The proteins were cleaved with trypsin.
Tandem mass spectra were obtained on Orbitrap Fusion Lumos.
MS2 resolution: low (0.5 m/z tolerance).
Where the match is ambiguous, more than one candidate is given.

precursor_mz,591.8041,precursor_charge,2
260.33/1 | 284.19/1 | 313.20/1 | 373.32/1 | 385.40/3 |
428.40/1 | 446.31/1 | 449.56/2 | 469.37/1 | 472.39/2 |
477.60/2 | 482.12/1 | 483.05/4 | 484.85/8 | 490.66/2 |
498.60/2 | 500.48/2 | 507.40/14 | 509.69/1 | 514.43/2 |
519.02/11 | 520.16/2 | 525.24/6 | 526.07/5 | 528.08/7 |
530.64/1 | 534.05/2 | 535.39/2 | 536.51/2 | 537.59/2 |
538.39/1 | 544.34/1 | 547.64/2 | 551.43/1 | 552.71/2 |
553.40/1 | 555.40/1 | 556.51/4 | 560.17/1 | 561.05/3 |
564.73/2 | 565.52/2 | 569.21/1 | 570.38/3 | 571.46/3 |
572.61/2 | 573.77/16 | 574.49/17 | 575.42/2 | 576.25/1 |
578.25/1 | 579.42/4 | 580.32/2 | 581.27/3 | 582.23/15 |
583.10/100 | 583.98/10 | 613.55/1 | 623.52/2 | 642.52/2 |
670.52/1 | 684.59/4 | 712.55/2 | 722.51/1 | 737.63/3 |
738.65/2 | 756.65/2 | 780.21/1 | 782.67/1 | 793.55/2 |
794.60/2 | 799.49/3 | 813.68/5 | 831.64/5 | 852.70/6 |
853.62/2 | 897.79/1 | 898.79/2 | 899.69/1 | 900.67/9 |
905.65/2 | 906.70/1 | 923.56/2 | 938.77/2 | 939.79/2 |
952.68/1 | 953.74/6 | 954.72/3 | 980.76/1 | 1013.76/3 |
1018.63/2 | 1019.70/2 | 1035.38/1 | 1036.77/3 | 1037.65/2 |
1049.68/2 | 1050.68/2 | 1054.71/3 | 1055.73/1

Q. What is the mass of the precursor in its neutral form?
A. The m/z less the proton mass (1.00728), all multiplied by 2, is 1181.594 Da.

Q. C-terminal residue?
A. Lysine [K].

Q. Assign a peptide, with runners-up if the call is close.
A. AGTTDNSYIIK
Estimated confidence: 99%
Alternative assignments: n/a

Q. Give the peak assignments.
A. y9-H2O++ at 519.02, y9++ at 528.08, y4 at 536.51, y10++ at 556.51, prec-H2O++ at 583.10, y6 at 737.63, y6 isotope at 738.65, y7 at 852.70, y7 isotope at 853.62, y8 at 953.74, y8 isotope at 954.72, b10-H2O at 1018.63, y9 at 1054.71, y9 isotope at 1055.73

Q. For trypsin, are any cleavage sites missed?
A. None were missed.

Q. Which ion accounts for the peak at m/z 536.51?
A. The signal at m/z 536.51 corresponds to y4, namely the last 4 residues (YIIK), charge 1+.

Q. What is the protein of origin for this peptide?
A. Flavodoxin-like domain-containing protein (SELMODRAFT_143660, D8R4M7), residues 99 to 109; it is shared, with other genes numbering 1.

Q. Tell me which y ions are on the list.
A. y4, y6, y7, y8, y9 and y10.